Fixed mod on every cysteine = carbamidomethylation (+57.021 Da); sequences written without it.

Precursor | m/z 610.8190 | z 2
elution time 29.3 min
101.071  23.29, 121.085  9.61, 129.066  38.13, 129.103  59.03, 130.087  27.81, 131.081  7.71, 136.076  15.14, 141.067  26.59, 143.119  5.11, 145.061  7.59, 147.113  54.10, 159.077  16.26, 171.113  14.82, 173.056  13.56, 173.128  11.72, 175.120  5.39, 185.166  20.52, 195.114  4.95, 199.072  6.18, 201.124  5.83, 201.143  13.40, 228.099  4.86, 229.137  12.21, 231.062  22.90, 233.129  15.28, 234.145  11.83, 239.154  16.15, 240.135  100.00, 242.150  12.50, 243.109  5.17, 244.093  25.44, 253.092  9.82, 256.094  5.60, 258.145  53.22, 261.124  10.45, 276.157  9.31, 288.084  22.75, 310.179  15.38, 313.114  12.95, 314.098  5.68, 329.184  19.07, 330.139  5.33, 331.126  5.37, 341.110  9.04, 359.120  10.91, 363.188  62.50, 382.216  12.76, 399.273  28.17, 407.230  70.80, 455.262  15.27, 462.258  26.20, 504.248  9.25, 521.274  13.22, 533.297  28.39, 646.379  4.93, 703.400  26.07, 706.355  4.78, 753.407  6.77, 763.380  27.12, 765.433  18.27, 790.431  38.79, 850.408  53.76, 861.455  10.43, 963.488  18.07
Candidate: GTVISGGQNPYK
Reliability: very strong
Chemical formula: C53H85N15O18; Precursor error: +3.1 ppm; Cleavages seen: 9 of 11; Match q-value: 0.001; Residues whose order the peaks leave open: G1-T2, G7-Q8
Peak identities: 240.135 [b3-H2O] | 407.230 [y3] | 129.103 [y1-H2O] | 147.113 [y1] | 850.408 [y8] | 258.145 [b3] | 130.087 [y1-NH3] | 763.380 [y7] | 141.067 [b2-H2O] | 101.071 [immonium Q] | 963.488 [y9] | 159.077 [b2] | 310.179 [y2] | 136.076 [immonium Y] | 521.274 [y4] | 504.248 [y4-NH3] | 131.081 [a2] | 330.139 [internal SGGQ] | 243.109 [internal GGQ] | 706.355 [y6]
Likely also present: AGDDASGLAVSEK, 2+, precursor 610.30. Ions: 129.066 [b2] | 244.093 [b3] | 276.157 [y2] | 359.120 [b4] | 363.188 [y3] | 462.258 [y4] | 533.297 [y5] | 646.379 [y6] | 703.400 [y7] | 790.431 [y8]

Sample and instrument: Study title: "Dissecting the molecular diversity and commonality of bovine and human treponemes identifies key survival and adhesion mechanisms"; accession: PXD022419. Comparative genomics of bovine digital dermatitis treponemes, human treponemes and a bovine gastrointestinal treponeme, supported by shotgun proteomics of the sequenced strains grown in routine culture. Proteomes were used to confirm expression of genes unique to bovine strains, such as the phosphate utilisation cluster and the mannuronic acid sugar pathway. Conditions of this sample: organism: Treponema sp. T19; material: cell pellet. The proteins were cleaved with trypsin. Measurements were performed with Q Exactive as the instrument.